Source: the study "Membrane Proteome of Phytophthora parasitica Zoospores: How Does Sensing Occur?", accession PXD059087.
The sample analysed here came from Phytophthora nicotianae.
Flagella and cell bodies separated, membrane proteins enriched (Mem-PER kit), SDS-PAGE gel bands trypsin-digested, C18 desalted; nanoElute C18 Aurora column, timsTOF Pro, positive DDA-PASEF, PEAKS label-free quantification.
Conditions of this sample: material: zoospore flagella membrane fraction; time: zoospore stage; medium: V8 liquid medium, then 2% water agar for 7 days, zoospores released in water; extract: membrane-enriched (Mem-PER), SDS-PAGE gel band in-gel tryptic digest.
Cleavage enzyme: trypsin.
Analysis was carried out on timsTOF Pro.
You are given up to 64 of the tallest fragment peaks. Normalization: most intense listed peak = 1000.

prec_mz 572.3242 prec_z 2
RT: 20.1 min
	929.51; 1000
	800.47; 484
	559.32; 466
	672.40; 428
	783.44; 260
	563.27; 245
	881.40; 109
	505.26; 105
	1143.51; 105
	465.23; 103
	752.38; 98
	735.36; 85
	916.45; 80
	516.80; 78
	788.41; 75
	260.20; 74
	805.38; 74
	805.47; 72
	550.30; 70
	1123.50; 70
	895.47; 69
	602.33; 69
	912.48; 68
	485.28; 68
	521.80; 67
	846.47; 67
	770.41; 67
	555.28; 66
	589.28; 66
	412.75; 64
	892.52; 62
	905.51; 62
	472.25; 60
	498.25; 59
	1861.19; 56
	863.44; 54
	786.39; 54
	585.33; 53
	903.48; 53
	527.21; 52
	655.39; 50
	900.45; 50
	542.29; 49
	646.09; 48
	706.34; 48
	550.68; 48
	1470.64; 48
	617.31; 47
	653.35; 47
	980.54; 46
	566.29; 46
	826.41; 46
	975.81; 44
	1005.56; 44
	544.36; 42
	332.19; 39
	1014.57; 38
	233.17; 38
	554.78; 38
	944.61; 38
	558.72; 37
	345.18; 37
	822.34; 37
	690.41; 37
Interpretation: TLEQLGQNLK
Certainty: 0.99
Molecular formula: C49H86N14O17; Monoisotopic mass: 1142.6295 Da; Explained intensity: 52%; Bonds covered: 7 of 9
Interpreted peaks: 260.20 [y2]; 472.25 [b4]; 485.28 [y4-NH3]; 521.80 [y9++]; 542.29 [y5-NH3]; 559.32 [y5]; 585.33 [b5]; 655.39 [y6-NH3]; 672.40 [y6]; 752.38 [b7-H2O]; 770.41 [b7]; 783.44 [y7-NH3]; 800.47 [y7]; 912.48 [y8-NH3]; 929.51 [y8]